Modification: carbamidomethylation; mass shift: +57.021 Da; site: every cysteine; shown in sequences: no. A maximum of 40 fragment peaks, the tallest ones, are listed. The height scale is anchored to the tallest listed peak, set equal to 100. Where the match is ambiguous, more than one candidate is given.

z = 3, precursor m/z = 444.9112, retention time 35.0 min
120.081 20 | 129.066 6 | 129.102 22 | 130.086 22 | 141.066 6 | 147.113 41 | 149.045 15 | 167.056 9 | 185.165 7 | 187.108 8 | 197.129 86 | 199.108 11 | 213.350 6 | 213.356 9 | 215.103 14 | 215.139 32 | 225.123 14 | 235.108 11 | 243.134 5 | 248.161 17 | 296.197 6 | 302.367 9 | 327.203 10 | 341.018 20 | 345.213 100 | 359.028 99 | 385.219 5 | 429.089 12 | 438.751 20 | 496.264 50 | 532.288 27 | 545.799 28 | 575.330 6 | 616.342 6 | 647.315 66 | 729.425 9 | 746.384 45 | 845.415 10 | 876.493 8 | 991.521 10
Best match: ELVDFLRDPTK
Conf.: secure
Also possible: none close
Mods: none | Molecular formula: C60H97N15O19 | Calculated mass: 1331.7085 Da | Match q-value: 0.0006 | From protein: ATP-dependent zinc metalloprotease FtsH (ftsH, A0AAN5T7W4) | Position in protein: 170-180 | Precursor neutral mass: 1331.712 Da | Residues the ladder does not order: E1-L2, R7-D8
Interpreted peaks:
345.21	y3
496.26	y8++
147.11	y1
215.14	a2
545.80	y9++
532.29	int(DFLR)
129.10	y1-H2O
130.09	y1-NH3
120.08	imm. F
438.75	y7++
248.16	y2
225.12	b2-H2O
215.10	int(VD)
199.11	int(PT)
991.52	y8
327.20	y3-H2O
729.43	y6
187.11	int(VD-CO)
876.49	y7
616.34	y5
385.22	int(LRD)
243.13	b2

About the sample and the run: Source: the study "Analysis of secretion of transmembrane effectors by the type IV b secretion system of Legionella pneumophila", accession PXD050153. Organism of origin: Legionella pneumophila. Digestion of the proteins employed trypsin. Measured on Q Exactive (HCD).